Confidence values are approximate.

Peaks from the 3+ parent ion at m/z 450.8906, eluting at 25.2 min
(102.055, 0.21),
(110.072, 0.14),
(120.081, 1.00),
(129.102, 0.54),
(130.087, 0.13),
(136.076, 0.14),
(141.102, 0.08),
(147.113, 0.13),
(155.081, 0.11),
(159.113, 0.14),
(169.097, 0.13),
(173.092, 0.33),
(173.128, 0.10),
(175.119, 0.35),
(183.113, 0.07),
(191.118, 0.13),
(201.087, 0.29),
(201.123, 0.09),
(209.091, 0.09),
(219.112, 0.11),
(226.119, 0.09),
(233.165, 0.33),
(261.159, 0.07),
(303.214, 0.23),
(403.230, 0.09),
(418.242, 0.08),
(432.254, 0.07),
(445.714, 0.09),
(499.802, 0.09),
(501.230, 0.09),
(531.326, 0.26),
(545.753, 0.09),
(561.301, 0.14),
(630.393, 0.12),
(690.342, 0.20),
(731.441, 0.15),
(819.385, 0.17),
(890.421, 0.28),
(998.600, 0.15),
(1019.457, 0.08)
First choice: LFAEAEEEEKR (confident)
Precursor mass error: +2.7 ppm
Bond coverage: 9 of 10
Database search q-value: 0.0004
Neutral mass: 1349.650 Da
Order not fixed by the main ion series: L1-F2
Peak annotations: 102.055 is immonium E, 120.081 is immonium F, 173.092 is internal AE-CO, 175.119 is y1, 191.118 is internal FA-CO, 201.087 is internal AE, 219.112 is internal FA, 233.165 is a2, 261.159 is b2, 303.214 is y2, 432.254 is y3, 445.714 is y7^2, 501.230 is y8-H2O^2, 545.753 is y9^2, 561.301 is y4, 690.342 is y5, 819.385 is y6, 890.421 is y7, 1019.457 is y8

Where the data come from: The biological material was derived from Drosophila melanogaster. Sample details: strain: w1118; material: ovary; genotype: wild type (control); time: 3-5 days old; treatment: Nxf3 immunoprecipitation; extract: anti-Nxf3 immunoprecipitate, on-bead trypsin digest. Proteins were subjected to digestion with trypsin. Fragment spectra were generated by HCD and measured on Q Exactive HF.